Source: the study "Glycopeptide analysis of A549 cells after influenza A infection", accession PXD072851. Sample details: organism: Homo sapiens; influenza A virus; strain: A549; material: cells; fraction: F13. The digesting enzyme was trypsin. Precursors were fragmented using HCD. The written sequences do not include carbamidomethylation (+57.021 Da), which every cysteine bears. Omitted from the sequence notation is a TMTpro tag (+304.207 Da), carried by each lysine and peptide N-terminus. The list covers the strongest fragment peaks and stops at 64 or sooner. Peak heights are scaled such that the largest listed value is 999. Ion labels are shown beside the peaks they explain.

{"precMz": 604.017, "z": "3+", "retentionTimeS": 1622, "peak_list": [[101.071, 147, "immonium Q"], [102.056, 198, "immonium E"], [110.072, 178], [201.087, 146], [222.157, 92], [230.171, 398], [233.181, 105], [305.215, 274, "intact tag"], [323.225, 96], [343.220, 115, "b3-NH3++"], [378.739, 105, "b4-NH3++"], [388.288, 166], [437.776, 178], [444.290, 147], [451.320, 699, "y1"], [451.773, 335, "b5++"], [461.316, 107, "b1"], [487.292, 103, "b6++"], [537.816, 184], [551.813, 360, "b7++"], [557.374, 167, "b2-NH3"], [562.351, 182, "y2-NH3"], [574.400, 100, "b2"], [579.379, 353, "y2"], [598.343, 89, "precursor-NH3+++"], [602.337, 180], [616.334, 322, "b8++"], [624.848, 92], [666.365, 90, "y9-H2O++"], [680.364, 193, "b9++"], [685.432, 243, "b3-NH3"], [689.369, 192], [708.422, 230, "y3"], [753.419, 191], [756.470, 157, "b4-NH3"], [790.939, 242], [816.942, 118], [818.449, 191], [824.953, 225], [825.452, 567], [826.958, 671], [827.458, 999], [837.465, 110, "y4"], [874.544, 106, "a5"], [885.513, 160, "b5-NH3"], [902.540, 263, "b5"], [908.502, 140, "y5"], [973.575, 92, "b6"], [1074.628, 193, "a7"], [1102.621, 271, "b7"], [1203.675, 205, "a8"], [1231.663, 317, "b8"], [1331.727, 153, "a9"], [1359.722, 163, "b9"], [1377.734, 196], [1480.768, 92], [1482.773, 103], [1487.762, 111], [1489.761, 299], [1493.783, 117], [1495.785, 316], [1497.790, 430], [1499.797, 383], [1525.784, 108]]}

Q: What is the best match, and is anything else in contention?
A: RLQAEAEEQK (confidence 99%)

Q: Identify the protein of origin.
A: LIM domain only protein 7 (LMO7, Q8WWI1, Homo sapiens), residues 1362 to 1371.

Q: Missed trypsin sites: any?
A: It contains 1, located after R1.

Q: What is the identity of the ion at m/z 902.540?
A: The annotation at m/z 902.540 is b5, which stands for the first 5 residues (RLQAE), charge 1+.